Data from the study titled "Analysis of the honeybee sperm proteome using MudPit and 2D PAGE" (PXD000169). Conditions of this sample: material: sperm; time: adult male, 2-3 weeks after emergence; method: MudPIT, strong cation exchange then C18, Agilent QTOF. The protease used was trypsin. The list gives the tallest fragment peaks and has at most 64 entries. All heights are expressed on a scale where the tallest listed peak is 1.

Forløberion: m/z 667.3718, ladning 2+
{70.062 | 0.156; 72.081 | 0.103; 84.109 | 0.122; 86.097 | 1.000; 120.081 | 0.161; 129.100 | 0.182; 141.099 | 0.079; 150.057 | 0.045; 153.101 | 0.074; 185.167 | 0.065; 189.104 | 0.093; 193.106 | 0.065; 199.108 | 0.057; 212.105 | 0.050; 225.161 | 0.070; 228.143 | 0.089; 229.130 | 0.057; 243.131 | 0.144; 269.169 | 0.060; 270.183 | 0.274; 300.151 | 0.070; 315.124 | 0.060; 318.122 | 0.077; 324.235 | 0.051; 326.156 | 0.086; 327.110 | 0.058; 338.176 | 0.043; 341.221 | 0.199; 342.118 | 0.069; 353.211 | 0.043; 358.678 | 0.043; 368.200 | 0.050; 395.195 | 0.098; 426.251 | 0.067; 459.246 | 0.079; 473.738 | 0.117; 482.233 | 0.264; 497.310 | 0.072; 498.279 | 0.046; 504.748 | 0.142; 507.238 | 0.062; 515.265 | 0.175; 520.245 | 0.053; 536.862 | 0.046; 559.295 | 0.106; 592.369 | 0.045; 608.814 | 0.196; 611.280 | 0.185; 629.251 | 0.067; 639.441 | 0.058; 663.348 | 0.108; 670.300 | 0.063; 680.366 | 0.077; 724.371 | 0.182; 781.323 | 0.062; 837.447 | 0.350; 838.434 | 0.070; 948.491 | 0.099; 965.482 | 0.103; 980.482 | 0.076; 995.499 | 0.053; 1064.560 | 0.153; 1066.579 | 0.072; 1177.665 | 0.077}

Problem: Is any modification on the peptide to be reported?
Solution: Negative.

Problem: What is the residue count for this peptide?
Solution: It has 12 residues.

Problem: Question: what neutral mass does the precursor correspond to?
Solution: Computed: 1332.729 Da. Method: (m/z − 1.00728) × 2.

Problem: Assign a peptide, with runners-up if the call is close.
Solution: GVIVQILESGYR
Est. probability: 0.99
Close rivals: none found

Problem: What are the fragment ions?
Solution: immonium V at 72.081, immonium L/I at 86.097, a2 at 129.100, internal LE at 243.131, b3 at 270.183, y2 at 338.176, internal IVQ at 341.221, y3 at 395.195, y4 at 482.233, b5 at 497.310, b6-H2O at 592.369, y5 at 611.280, y6 at 724.371, y7 at 837.447, y8-NH3 at 948.491, y8 at 965.482, y9 at 1064.560, y10 at 1177.665

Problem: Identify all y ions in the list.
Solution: y2, y3, y4, y5, y6, y7, y8, y9 and y10.